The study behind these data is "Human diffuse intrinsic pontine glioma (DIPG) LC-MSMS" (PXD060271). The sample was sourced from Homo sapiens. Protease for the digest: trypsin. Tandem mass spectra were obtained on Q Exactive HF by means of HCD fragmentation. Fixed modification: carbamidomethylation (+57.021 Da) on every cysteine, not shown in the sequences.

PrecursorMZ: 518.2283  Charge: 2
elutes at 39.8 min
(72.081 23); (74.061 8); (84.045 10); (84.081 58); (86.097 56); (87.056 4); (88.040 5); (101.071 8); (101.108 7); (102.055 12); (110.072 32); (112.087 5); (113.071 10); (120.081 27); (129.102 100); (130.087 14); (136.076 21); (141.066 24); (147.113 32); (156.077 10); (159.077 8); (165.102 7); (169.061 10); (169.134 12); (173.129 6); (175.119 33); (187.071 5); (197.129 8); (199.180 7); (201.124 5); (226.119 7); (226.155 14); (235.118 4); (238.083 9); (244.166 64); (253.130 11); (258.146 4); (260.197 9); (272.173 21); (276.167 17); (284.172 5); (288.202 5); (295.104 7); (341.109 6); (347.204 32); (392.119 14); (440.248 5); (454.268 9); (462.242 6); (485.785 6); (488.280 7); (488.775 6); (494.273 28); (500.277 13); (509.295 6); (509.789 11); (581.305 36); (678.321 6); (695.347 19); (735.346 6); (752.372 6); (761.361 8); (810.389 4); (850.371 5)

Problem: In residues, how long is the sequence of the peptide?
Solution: Length: 10 residues.

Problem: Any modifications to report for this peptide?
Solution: Reportable modification: yes; ammonia loss on N3.

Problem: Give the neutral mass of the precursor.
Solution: 1034.442 Da. Working: subtract the proton mass 1.00728 from the m/z, then multiply by 2.

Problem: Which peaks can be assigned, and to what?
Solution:
y1	175.119
y2	276.167
y3	347.204
y4	494.273
y5	581.305
y6	695.347
y7	752.372
b2	187.071
b4	341.109
y6-NH3	678.321
y7-NH3	735.346
b2-H2O	169.061
a1	88.040
a2	159.077
immonium T	74.061
immonium N	87.056
immonium R-NH3	112.087
immonium F	120.081

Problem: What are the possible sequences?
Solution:
* DAN(-nh3)GNSFATR (fairly high)

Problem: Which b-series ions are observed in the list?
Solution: b2 and b4.